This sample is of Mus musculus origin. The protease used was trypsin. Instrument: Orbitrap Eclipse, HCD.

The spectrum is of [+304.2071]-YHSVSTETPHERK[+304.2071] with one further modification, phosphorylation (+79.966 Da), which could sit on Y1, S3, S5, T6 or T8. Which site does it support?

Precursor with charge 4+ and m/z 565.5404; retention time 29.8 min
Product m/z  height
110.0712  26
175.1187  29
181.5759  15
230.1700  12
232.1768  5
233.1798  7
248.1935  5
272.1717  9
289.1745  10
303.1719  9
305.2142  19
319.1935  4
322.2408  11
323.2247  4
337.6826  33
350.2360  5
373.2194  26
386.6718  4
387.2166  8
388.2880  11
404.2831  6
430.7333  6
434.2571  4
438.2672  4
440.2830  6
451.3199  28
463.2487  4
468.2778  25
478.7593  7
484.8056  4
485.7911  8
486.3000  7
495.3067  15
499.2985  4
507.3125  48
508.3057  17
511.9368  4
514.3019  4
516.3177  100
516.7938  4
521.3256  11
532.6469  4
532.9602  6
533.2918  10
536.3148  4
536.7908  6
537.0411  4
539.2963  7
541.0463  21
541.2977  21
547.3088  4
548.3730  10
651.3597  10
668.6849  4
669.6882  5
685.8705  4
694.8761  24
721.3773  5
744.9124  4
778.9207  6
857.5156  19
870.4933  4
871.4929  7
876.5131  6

It is on S3, making the peptide [+304.2071]-YHS[+79.9663]VSTETPHERK[+304.2071]. Checked against b2(2+) at 303.1719 and b1 at 468.2778: S3 fits, no fit for Y1. Evidence: b3(2+) at 386.6718 and y9(2+) at 694.8761. Fits S3. Does not fit S5. The modification must be on S3, not on T6, to fit b3(2+) at 386.6718, y8(2+) at 651.3597 and y9(2+) at 694.8761.

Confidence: 0.99
Fragment assignments:
337.6826,b3-H3PO4(2+)
451.3199,y1
110.0712,imm(H)
468.2778,b1
694.8761,y9(2+)
541.2977,precursor-H3PO4(4+) iso1
541.0463,precursor-H3PO4(4+)
305.2142,whole tag
651.3597,y8(2+)
303.1719,b2(2+)
387.2166,b4-H3PO4(2+)
485.7911,y5(2+)
440.2830,a1
778.9207,y11-H3PO4(2+)
430.7333,b5-H3PO4(2+)
536.3148,y6(2+)
386.6718,b3(2+)
685.8705,y9-H2O(2+)